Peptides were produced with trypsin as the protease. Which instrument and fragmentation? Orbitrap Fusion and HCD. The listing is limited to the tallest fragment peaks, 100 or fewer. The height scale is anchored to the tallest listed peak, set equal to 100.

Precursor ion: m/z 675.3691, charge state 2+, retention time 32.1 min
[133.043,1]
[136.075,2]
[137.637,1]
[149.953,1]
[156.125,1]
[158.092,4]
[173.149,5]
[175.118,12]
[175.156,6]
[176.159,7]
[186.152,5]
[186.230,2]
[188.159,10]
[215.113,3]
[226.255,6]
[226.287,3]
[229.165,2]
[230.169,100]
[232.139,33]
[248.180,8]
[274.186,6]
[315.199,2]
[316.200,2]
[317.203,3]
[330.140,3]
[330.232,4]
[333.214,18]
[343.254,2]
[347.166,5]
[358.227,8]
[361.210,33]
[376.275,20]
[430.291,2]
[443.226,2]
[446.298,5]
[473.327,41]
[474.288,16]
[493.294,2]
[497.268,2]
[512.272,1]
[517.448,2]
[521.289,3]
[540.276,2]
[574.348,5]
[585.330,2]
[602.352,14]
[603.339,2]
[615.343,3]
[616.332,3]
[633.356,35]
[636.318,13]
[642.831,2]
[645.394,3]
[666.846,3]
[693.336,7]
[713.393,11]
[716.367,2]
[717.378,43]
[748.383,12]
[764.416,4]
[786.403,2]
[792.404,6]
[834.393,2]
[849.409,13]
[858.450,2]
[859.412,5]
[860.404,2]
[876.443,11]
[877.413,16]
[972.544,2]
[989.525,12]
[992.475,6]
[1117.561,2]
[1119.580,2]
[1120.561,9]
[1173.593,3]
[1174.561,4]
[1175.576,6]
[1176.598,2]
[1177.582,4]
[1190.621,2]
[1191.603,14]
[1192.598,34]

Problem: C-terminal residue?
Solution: Lysine, i.e. K.

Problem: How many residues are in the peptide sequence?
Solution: Length: 7 residues.

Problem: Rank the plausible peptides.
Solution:
1. [TMT6plex]-MLQDC[Carbamidomethyl]PK[TMT6plex]	very strong

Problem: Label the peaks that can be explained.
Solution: 133.04 = Imm-C(cam) | 230.17 = whole tag | 333.21 = a1 | 361.21 = b1 | 376.28 = y1 | 446.30 = a2 | 473.33 = y2 | 474.29 = b2 | 585.33 = b3-NH3 | 602.35 = b3 | 615.34 = y3-H2O | 616.33 = y3-NH3 | 633.36 = y3 | 717.38 = b4 | 748.38 = y4 | 849.41 = a5 | 876.44 = y5 | 877.41 = b5 | 989.53 = y6

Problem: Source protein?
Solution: MAP kinase-activated protein kinase 2 (MAPKAPK2, P49137), residues 94 to 100.

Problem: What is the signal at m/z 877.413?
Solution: m/z 877.413 is identified as b5, representing the first 5 residues (MLQDC), charge 1+.